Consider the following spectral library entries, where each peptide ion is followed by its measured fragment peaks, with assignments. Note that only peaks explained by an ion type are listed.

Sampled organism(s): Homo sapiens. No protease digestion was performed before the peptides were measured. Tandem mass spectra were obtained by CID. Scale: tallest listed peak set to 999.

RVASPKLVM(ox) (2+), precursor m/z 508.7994
166.0530	84 = y1;
265.1216	224 = y2;
327.2121	48 = b3;
367.7372	476 = b7-H2O^2;
376.7413	159 = b7^2;
414.2449	271 = b4;
417.2722	133 = b8-H2O^2;
426.2761	609 = b8^2;
438.3059	62 = internal-PKLV;
476.8005	999 = parent-CH4SO^2;
603.3521	52 = y5;
639.3945	477 = b6;
724.4821	54 = a7;
734.4644	54 = b7-H2O;
752.4763	373 = b7;
851.5475	389 = b8;
860.4921	54 = y8
Match probability: 0.99

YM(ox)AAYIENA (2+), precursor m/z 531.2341
204.0974	72 = y2;
333.1401	280 = y3;
429.1989	175 = y4-NH3;
446.2229	546 = y4;
453.1810	117 = b4;
616.2433	999 = b5;
729.3278	870 = b6;
858.3707	514 = b7
Match probability: 0.98

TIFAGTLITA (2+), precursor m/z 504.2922
187.1442	288 = a2;
191.1022	367 = y2;
215.1391	178 = b2;
417.2700	862 = y4;
575.3412	78 = y6;
591.3138	999 = b6;
646.3759	80 = y7;
704.3976	229 = b7;
775.4368	74 = y8-H2O;
793.4506	146 = y8;
799.4742	194 = b8-H2O;
817.4828	887 = b8;
918.5283	91 = b9
Match probability: 0.99